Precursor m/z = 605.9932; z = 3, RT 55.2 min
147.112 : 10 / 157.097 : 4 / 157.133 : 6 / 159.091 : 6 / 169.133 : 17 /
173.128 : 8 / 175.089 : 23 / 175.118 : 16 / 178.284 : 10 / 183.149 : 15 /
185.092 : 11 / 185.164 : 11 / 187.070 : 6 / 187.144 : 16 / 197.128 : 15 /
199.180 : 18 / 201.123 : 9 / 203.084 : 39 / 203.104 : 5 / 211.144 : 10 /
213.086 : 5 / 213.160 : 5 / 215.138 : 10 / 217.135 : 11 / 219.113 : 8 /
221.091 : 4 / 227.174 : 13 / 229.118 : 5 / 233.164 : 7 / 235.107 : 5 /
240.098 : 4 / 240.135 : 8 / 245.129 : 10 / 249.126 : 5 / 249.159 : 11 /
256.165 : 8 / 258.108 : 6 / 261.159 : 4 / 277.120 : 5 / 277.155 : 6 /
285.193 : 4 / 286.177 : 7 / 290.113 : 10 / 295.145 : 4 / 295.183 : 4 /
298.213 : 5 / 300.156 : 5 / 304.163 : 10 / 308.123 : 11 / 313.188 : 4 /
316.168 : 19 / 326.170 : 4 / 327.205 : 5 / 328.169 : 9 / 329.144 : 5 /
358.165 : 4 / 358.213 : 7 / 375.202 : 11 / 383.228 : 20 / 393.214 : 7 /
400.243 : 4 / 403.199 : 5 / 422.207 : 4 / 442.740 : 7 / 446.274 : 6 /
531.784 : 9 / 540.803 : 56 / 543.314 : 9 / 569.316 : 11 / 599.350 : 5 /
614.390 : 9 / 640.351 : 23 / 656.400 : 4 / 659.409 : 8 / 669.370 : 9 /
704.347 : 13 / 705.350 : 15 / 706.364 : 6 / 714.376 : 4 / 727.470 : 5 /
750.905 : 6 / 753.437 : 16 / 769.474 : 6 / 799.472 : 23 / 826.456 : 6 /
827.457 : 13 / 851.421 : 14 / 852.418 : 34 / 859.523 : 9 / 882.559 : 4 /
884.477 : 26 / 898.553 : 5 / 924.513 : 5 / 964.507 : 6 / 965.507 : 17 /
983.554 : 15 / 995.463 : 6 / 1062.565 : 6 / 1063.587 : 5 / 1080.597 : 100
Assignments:
175.089	a2
175.118	y1
203.084	b2
290.113	internal YGS-18
308.123	internal YGS
316.168	b3
328.169	internal PVM
442.740	y8^2
540.803	y10^2
569.316	y5
640.351	y6
669.370	y13^2
750.905	y14^2
753.437	y7
884.477	y8
983.554	y9
1080.597	y10
Shortlist:
1. MALYGSIPVMIAHSVAR (confidence 0.99)
Mods: none | Theoretical neutral mass: 1814.9535 Da | Error: +2.3 ppm | Intensity explained: 37% | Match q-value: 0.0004 | Measured neutral mass: 1814.958 Da

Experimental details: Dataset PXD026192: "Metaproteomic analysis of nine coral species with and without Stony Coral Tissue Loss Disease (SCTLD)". Proteins were subjected to digestion with trypsin. Note that the instrument was Orbitrap Fusion Lumos.